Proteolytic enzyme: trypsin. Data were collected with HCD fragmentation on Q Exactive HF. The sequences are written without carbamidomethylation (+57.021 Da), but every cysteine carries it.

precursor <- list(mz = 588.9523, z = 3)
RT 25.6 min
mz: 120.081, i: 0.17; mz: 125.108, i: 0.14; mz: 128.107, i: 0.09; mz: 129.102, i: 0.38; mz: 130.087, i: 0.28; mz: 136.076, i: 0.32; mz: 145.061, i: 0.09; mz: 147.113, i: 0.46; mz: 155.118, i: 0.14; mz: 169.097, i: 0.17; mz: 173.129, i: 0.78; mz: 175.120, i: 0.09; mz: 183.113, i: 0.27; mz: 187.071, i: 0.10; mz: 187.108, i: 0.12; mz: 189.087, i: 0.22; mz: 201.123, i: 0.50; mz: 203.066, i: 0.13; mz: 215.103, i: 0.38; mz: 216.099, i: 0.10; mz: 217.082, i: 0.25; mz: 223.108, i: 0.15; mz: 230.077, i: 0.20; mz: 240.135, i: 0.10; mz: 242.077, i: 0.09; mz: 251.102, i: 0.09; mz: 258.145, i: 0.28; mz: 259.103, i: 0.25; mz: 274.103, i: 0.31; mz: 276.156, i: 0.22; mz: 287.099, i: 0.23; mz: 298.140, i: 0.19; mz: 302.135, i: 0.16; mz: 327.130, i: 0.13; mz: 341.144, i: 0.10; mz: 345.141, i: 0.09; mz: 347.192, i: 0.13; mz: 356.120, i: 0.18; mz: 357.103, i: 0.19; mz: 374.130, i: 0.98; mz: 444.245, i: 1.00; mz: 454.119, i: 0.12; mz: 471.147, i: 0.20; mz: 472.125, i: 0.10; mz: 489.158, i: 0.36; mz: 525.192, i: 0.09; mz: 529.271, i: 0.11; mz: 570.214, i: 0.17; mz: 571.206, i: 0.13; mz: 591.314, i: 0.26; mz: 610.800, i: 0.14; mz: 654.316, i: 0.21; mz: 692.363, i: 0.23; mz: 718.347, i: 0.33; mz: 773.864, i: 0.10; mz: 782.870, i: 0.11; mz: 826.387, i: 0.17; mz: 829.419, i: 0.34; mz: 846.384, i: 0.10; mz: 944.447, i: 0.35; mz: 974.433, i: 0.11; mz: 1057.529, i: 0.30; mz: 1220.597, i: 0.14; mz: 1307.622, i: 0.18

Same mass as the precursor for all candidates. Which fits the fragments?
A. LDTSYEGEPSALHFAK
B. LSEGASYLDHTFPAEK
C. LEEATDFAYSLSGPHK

Answer: B
How many b and y ions does each candidate match? 4 for A, 18 for B and 2 for C.

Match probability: 99%
Fragment matches: 120.081 [F immonium]; 129.102 [y1-18]; 130.087 [y1-17]; 136.076 [Y immonium]; 147.113 [y1]; 169.097 [internal PA]; 173.129 [a2]; 183.113 [b2-18]; 187.071 [internal EG]; 189.087 [internal SE-28]; 201.123 [b2]; 216.099 [internal GAS]; 217.082 [internal SE]; 223.108 [internal SY-28]; 251.102 [internal SY]; 258.145 [y2-18]; 274.103 [internal SEG]; 276.156 [y2]; 298.140 [internal PAE]; 345.141 [internal SEGA]; 347.192 [y3]; 444.245 [y4]; 529.271 [y9^2+]; 591.314 [y5]; 610.800 [y10^2+]; 654.316 [y11^2+]; 692.363 [y6]; 718.347 [y13^2+]; 773.864 [y14-18^2+]; 782.870 [y14^2+]; 826.387 [y15^2+]; 829.419 [y7]; 944.447 [y8]; 1057.529 [y9]; 1220.597 [y10]; 1307.622 [y11]